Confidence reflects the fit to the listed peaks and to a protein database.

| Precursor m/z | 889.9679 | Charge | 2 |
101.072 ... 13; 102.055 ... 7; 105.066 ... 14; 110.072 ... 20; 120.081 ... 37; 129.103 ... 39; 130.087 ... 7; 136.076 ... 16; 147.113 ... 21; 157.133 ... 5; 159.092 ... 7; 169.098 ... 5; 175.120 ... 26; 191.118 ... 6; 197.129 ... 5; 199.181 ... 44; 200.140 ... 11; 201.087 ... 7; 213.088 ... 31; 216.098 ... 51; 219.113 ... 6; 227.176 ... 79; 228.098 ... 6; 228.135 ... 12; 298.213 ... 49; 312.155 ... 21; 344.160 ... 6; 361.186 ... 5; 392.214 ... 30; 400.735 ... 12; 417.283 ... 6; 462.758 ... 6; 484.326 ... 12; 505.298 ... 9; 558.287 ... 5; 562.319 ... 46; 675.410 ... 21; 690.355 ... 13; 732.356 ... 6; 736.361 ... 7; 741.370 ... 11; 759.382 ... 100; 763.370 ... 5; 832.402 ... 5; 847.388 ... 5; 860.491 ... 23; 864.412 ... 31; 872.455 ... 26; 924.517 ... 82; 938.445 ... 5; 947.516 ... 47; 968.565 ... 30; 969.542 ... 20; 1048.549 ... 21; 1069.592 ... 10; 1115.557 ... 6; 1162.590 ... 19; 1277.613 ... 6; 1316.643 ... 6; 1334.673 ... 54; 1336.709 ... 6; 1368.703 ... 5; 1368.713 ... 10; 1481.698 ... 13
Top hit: LLAFGDNTSGQLGLGSTK (confident, 99%)
Modifications: none; Elemental formula: C77H127N21O27; Calculated mass: 1777.9210 Da; Error: +0.1 ppm; Explained intensity: 53%; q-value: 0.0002; Protein match: Chromatin binding protein, putative (Tb10.6k15.3150, Q38AL3); Protein's organism: Trypanosoma brucei; Measured neutral mass: 1777.921 Da
Marked peaks: 101.072 is Imm-Q; 120.081 is Imm-F; 129.103 is y1-H2O; 130.087 is y1-NH3; 147.113 is y1; 191.118 is int(AF-CO); 199.181 is a2; 216.098 is int(NT); 219.113 is int(AF); 227.176 is b2; 228.135 is int(GLG); 298.213 is b3; 392.214 is y4; 505.298 is y5; 562.319 is y6; 675.410 is y7; 732.356 is y15-H2O²⁺; 741.370 is y15²⁺; 860.491 is y9; 947.516 is y10; 1048.549 is y11; 1162.590 is y12; 1277.613 is y13; 1316.643 is y14-H2O; 1334.673 is y14; 1481.698 is y15

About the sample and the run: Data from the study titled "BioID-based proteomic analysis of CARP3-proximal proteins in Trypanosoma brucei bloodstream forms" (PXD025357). Sample organism: Trypanosoma brucei. Sample conditions: material: cells; time: bloodstream form. The digesting enzyme was trypsin. What were the spectra measured on? Q Exactive. Where isotope peaks gave a fragment's charge, it was converted to its singly charged m/z.